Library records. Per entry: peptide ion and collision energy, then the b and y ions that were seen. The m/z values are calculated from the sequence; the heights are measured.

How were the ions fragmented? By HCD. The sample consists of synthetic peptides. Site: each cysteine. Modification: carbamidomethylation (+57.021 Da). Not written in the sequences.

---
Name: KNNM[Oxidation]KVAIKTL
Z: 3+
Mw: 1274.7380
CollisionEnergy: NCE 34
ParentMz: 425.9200
x: [132.102, 233.150, 357.188, 361.245, 366.197, 401.716, 458.258, 474.329, 504.223, 517.307, 522.305, 545.366, 572.829, 574.329, 632.318, 644.434, 915.508]
height: [100, 80, 33, 73, 27, 13, 13, 27, 20, 13, 20, 60, 20, 20, 47, 20, 20]
assignment: ["y(1)", "y(2)", "b(3)", "y(3)", "b(6) 2+", "b(7) 2+", "b(8) 2+", "y(4)", "b(4)", "y(9) 2+", "b(9) 2+", "y(5)", "b(10) 2+", "y(10) 2+", "b(5)", "y(6)", "b(8)"]

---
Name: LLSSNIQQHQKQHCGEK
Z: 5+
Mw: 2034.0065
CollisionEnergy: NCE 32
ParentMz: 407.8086
x: [147.113, 167.092, 227.175, 276.155, 314.207, 315.637, 333.177, 384.517, 427.204, 443.714, 469.890, 493.208, 507.584, 507.743, 515.282, 545.599, 576.272, 603.620, 630.266, 640.302, 641.315, 704.331, 758.325, 760.873, 817.894, 886.420, 1014.479]
height: [98, 6, 91, 9, 33, 22, 41, 19, 16, 23, 6, 100, 9, 20, 34, 9, 81, 5, 75, 22, 5, 30, 33, 20, 9, 28, 14]
assignment: ["y(1)", "y(3) 2+", "b(2)", "y(2)", "b(3)", "y(5) 2+", "y(3)", "y(9) 3+", "y(10) 3+", "y(7) 2+", "y(11) 3+", "y(4)", "y(12) 3+", "y(8) 2+", "b(5)", "y(13) 3+", "y(9) 2+", "y(15) 3+", "y(5)", "y(10) 2+", "y(16) 3+", "y(11) 2+", "y(6)", "y(12) 2+", "y(13) 2+", "y(7)", "y(8)"]

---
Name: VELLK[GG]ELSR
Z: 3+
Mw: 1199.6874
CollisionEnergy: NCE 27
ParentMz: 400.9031
x: [175.119, 188.121, 229.118, 262.151, 342.202, 373.711, 375.235, 430.253, 455.286, 486.795, 504.278, 513.795, 551.317, 697.424, 746.416, 826.467, 859.500]
height: [12, 1, 86, 42, 30, 34, 54, 44, 7, 34, 100, 18, 5, 2, 62, 1, 22]
assignment: ["y(1)", "y(3) 2+", "b(2)", "y(2)", "b(3)", "y(5) 2+", "y(3)", "y(6) 2+", "b(4)", "y(7) 2+", "y(4)", "b(8) 2+", "y(8) 2+", "b(5)", "y(5)", "b(6)", "y(6)"]

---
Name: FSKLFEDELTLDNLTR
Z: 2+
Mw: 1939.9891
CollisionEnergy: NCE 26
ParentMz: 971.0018
x: [175.119, 363.203, 476.287, 503.294, 618.321, 623.355, 731.405, 752.398, 832.452, 853.952, 867.425, 897.468, 945.536, 996.467, 1074.579, 1109.551, 1189.606, 1318.649, 1465.717, 1578.801]
height: [17, 50, 83, 67, 33, 50, 33, 33, 67, 67, 33, 33, 50, 17, 33, 33, 67, 67, 100, 33]
assignment: ["y(1)", "b(3)", "b(4)", "y(4)", "y(5)", "b(5)", "y(6)", "b(6)", "y(7)", "y(14) 2+", "b(7)", "y(15) 2+", "y(8)", "b(8)", "y(9)", "b(9)", "y(10)", "y(11)", "y(12)", "y(13)"]

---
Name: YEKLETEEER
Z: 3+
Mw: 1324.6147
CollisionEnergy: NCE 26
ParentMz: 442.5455
x: [175.119, 293.113, 304.162, 433.204, 517.262, 534.292, 562.247, 581.783, 663.294, 792.337, 905.421]
height: [29, 13, 41, 86, 100, 11, 56, 67, 57, 31, 43]
assignment: ["y(1)", "b(2)", "y(2)", "y(3)", "y(8) 2+", "b(4)", "y(4)", "y(9) 2+", "y(5)", "y(6)", "y(7)"]